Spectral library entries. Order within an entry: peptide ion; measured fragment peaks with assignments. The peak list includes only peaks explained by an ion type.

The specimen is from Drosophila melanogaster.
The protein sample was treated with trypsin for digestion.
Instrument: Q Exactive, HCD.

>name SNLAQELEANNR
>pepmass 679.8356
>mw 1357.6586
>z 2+
101.071, 10 Imm-Q
102.055, 11 Imm-E
175.119, 27 y1
185.056, 10 b2-NH3
202.082, 100 b2
289.161, 24 y2
298.141, 10 b3-NH3
315.166, 42 b3
474.241, 19 y4
603.283, 17 y5
716.366, 23 y6
845.411, 23 y7
956.440, 11 y8-NH3
973.469, 24 y8
1044.505, 27 y9
Match probability: 99%

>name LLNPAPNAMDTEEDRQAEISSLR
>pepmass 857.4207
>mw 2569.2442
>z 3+
101.071, 11 Imm-Q
141.102, 11 int PA-CO
169.097, 12 int PA
173.129, 6 int IS-CO
175.119, 20 y1
199.180, 40 a2
200.139, 7 int LN-CO
201.123, 6 int IS
212.103, 39 int NP
227.175, 42 b2
228.134, 12 int LN
266.149, 6 int PAP
283.140, 20 int NPA
325.187, 28 int LNP
341.218, 17 b3
530.298, 9 y9²⁺
575.352, 7 y5
767.378, 24 y13²⁺
824.891, 9 y14²⁺
825.397, 12 y14²⁺+i
890.416, 10 y15²⁺
925.930, 12 y16²⁺
982.954, 12 y17²⁺
1022.967, 11 y18-NH3²⁺
1031.480, 100 y18²⁺
1059.594, 6 y9
1067.000, 13 y19²⁺
1107.014, 7 y20-NH3²⁺
1115.523, 72 y20²⁺
1172.541, 14 y21²⁺
Match probability: 99%

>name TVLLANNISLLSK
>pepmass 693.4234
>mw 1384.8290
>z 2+
129.102, 41 y1-H2O
130.086, 16 y1-NH3
147.113, 26 y1
173.128, 100 a2
201.123, 95 b2
234.145, 16 y2
314.207, 39 b3
347.228, 11 y3
460.313, 7 y4
547.345, 19 y5
660.431, 8 y6
774.476, 7 y7
888.515, 15 y8
959.552, 32 y9
1072.635, 16 y10
1185.726, 10 y11
Match probability: 99%

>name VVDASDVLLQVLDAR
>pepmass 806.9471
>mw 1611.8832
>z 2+
158.092, 18 y1-NH3
171.149, 85 a2
175.119, 75 y1
199.144, 43 b2
246.156, 100 y2
286.140, 18 int VDA
314.171, 49 b3
361.183, 23 y3
385.209, 14 b4
389.131, 17 int DASD
474.268, 16 y4
573.337, 15 y5
587.264, 21 b6
701.398, 35 y6
814.480, 56 y7
927.563, 65 y8
1026.629, 32 y9
1141.657, 25 y10
1228.689, 37 y11
1299.729, 16 y12
1414.754, 39 y13
Match probability: 99%